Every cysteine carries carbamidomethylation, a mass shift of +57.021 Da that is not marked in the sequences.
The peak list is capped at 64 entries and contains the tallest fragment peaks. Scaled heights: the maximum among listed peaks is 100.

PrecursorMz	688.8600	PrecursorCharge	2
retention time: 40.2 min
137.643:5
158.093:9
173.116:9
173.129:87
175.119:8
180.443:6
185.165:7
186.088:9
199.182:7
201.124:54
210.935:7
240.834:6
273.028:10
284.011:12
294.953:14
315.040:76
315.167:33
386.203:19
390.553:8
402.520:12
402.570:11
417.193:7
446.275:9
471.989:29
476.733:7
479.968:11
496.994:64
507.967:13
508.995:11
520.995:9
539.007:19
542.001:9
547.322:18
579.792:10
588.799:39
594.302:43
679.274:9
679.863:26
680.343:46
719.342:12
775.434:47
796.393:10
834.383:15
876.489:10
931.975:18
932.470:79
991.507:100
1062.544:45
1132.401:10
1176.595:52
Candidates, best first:
1) SLNAN[+0.9840]TDITSLAR (90%)
Elemental formula: C56H97N17O23
Error: +8.1 ppm
Protein's organism: Homo sapiens
Neutral mass: 1375.705 Da
Order taken from the database: S1-L2, D7-I8, S10-A12
Peaks accounted for:
mz,ion
158.093,y1-NH3
173.129,a2
175.119,y1
186.088,int(NA)
201.124,b2
315.167,b3
386.203,b4
446.275,y4
547.322,y5
579.792,y11-H2O 2+
588.799,y11 2+
680.343,prec-NH3 2+
775.434,y7
876.489,y8
991.507,y9
1062.544,y10
1176.595,y11

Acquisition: Taxon: Homo sapiens. Digestion: trypsin. Ion dissociation was performed by HCD.